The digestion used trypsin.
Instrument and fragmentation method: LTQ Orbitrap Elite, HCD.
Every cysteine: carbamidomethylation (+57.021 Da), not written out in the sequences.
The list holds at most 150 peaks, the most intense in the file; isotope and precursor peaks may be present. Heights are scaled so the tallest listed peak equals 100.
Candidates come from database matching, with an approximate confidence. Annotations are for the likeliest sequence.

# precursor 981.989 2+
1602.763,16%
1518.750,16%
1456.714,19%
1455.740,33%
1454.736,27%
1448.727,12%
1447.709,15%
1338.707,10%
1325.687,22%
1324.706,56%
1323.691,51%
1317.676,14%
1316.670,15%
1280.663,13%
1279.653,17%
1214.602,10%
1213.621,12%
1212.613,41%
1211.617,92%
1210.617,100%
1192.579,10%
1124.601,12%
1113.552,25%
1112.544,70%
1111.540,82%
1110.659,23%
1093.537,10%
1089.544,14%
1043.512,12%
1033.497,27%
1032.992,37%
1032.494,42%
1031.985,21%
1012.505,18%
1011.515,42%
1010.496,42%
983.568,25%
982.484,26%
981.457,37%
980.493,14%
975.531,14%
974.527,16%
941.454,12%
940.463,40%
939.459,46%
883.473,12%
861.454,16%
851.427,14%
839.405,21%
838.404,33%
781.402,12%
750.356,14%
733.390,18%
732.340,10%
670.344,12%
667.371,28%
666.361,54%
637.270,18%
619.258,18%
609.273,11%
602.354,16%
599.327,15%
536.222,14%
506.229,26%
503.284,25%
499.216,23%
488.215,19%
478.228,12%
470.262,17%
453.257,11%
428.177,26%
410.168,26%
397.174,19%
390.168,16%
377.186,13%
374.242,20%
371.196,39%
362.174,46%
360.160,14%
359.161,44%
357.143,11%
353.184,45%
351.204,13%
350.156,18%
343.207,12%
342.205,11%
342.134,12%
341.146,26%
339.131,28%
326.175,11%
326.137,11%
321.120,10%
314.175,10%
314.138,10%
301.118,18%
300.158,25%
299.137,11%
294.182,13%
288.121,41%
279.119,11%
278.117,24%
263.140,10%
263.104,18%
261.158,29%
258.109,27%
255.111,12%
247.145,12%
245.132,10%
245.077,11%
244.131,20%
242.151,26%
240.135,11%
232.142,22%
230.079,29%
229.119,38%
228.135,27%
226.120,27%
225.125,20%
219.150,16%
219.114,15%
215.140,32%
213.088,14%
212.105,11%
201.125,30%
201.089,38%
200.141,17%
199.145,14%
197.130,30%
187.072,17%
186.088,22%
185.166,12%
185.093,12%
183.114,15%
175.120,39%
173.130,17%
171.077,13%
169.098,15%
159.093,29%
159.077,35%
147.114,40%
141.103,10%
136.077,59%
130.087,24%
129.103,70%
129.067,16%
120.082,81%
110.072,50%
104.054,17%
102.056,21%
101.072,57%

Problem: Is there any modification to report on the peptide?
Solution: Negative.

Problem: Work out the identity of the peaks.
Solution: 147.114: y(1)+ +K; 261.158: y(2)+ +N; 374.242: y(3)+ +L; 503.284: y(4)+ +E; 602.354: y(5)+ +V; 733.390: y(6)+ +M; 861.454: y(7)+ +Q; 974.527: y(8)+ +L; 1518.750: y(13)+; 186.088: b(2)+ +QG; 129.103: y(1)-H2O+; 130.087: y(1)-NH3+; 244.131: y(2)-NH3+; 255.111: b(3)-H2O+; 357.143: b(4)-NH3+; 428.177: b(5)-NH3+; 499.216: b(6)-NH3+; 101.072: a(1)+; 102.056: E immonium; 104.054: M immonium; 975.531: y(8)+ M+1

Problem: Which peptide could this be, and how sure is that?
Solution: QGSTAAMNDLLQMVELNK
Chance of being right: 99%
Also possible: none in contention
Probably co-isolated: TGEAFMIVTATGDSTFVGR, charge 2, m/z 980.48; its peaks: 159.077: b(2)+; 175.120: y(1)+; 232.142: y(2)+; 288.121: b(3)+; 359.161: b(4)+; 506.229: b(5)+; 637.270: b(6)+; 666.361: y(6)+; 750.356: b(7)+; 838.404: y(8)+; 939.459: y(9)+; 1010.496: y(10)+; 1111.540: y(11)+; 1210.617: y(12)+; 1323.691: y(13)+; 1454.736: y(14)+